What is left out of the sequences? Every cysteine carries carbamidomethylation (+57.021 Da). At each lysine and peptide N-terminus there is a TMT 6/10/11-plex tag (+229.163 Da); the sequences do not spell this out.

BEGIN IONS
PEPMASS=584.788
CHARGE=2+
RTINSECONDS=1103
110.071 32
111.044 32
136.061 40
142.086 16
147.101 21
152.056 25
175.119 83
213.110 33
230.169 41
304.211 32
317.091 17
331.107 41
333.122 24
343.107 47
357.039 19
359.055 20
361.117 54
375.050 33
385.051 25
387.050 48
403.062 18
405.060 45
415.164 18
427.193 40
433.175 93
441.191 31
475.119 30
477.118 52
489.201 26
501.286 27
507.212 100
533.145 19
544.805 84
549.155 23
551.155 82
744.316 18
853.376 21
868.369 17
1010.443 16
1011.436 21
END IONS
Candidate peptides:
  AAEY[Phospho]HLR [90%]
PTMs: phosphorylation on Y4
Calculated mass: 1167.5641 Da
Share of listed intensity explained: 17%
Bonds covered: 5 of 6
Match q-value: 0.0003
Protein: G-protein-signaling modulator 1 (GPSM1, Q86YR5)
Organism: Homo sapiens
Residues the ladder does not order: A2-E3
Annotated peaks: [(110.071, "Imm-H"), (175.119, "y1"), (230.169, "whole tag"), (441.191, "b5^2"), (501.286, "b3"), (744.316, "b4"), (868.369, "y6")]

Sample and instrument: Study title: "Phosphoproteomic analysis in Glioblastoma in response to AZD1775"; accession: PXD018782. This sample is of Homo sapiens origin. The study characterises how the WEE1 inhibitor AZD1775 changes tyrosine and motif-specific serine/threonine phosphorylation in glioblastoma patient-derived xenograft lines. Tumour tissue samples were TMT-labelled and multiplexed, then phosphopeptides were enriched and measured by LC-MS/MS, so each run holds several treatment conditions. Sample conditions: strain: patient-derived xenograft line GBM12; material: glioblastoma xenograft tumour tissue; health: glioblastoma; method: TMT10plex labelling. Enzyme used for proteolysis: trypsin. Fragment ions were generated by HCD.